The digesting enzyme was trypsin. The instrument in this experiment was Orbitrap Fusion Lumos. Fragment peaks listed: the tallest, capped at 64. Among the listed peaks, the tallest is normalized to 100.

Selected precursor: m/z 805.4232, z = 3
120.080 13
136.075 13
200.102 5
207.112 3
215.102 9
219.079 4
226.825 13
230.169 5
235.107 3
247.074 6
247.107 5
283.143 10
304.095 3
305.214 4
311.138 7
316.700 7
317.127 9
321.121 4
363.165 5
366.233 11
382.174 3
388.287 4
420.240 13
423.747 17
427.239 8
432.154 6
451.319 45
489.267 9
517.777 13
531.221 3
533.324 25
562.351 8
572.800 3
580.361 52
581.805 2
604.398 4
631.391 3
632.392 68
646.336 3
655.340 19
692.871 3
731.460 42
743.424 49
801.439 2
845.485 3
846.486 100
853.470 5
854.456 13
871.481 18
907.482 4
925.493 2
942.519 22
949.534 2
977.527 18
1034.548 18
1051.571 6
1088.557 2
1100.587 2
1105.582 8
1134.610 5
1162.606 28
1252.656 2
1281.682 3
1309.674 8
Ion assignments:
846.486 b5
632.392 b3
580.361 y2
743.424 y3
451.319 y1
731.460 b4
1162.606 b8
533.324 b2
942.519 y5
977.527 b6
1034.548 b7
871.481 y4
120.080 imm(F)
136.075 imm(Y)
854.456 y4-NH3
420.240 b1
283.143 internal-FY-CO
215.102 internal-VD
317.127 internal-MGQ
1309.674 b9
562.351 y2-H2O
1105.582 y6
427.239 y4-H2O^2
311.138 internal-FY
247.074 internal-DM
432.154 internal-DMGQ
853.470 y4-H2O
363.165 internal-YAQ
200.102 internal-AQ
1134.610 a8
604.398 a3
305.214 intact tag
219.079 internal-DM-CO
235.107 internal-YA
207.112 internal-YA-CO
382.174 internal-FYA
304.095 internal-DMG
1281.682 a9
1252.656 y7
949.534 a6
1088.557 y6-NH3
925.493 y5-NH3
Suggested sequence: (tmtpro)-DLVVDMGQFYAQYEK(tmtpro)
Match confidence: 99%
Modifications: a TMTpro tag on the N-terminus and a TMTpro tag on K15 | Formula: C98[13C]14H170N20[15N]4O32S | Mass error: -0.3 ppm | Matched intensity: 83% | Backbone bonds with an ion: 14 of 14 | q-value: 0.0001 | Measured neutral mass: 2413.248 Da | Residues whose order the peaks leave open: none